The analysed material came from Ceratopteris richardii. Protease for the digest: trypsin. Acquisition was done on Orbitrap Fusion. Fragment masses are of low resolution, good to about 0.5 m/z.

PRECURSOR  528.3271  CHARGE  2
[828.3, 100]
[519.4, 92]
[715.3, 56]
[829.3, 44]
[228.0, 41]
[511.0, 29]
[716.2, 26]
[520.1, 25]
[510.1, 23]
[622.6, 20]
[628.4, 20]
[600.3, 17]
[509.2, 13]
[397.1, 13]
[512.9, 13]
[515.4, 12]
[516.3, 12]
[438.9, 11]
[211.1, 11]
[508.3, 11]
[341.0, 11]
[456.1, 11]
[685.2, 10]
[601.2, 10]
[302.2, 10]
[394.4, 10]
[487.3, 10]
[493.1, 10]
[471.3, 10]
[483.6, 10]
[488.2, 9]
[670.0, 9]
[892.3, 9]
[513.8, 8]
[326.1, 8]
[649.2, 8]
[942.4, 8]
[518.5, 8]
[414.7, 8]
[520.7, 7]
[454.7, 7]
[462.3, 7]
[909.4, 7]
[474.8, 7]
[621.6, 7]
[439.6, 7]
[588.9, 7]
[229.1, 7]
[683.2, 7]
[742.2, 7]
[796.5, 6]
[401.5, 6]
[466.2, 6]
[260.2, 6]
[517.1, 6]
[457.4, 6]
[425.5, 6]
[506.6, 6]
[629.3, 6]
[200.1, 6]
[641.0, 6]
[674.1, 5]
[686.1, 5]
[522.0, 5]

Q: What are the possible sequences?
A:
- LNIDLNLLK [99%]

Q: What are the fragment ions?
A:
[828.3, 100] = y7
[519.4, 92] = prec-H2O^2
[715.3, 56] = y6
[829.3, 44] = y7+i
[228.0, 41] = b2
[511.0, 29] = unknown
[716.2, 26] = y6+i
[520.1, 25] = unknown
[510.1, 23] = unknown
[622.6, 20] = unknown
[628.4, 20] = unknown
[600.3, 17] = y5
[509.2, 13] = unknown
[397.1, 13] = unknown
[512.9, 13] = unknown
[515.4, 12] = unknown
[516.3, 12] = unknown
[438.9, 11] = unknown
[211.1, 11] = b2-NH3
[508.3, 11] = unknown
[341.0, 11] = b3
[456.1, 11] = b4
[685.2, 10] = unknown
[601.2, 10] = unknown
[302.2, 10] = unknown
[394.4, 10] = unknown
[487.3, 10] = y4
[493.1, 10] = unknown
[471.3, 10] = unknown
[483.6, 10] = unknown
[488.2, 9] = unknown
[670.0, 9] = unknown
[892.3, 9] = unknown
[513.8, 8] = unknown
[326.1, 8] = unknown
[649.2, 8] = unknown
[942.4, 8] = y8
[518.5, 8] = unknown
[414.7, 8] = y7^2
[520.7, 7] = unknown
[454.7, 7] = unknown
[462.3, 7] = unknown
[909.4, 7] = b8
[474.8, 7] = unknown
[621.6, 7] = unknown
[439.6, 7] = unknown
[588.9, 7] = unknown
[229.1, 7] = unknown
[683.2, 7] = b6
[742.2, 7] = unknown
[796.5, 6] = unknown
[401.5, 6] = unknown
[466.2, 6] = unknown
[260.2, 6] = y2
[517.1, 6] = unknown
[457.4, 6] = unknown
[425.5, 6] = unknown
[506.6, 6] = unknown
[629.3, 6] = unknown
[200.1, 6] = a2
[641.0, 6] = unknown
[674.1, 5] = unknown
[686.1, 5] = unknown
[522.0, 5] = unknown

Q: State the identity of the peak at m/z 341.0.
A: The annotation at m/z 341.0 is b3, which stands for the first 3 residues (LNI), charge 1+.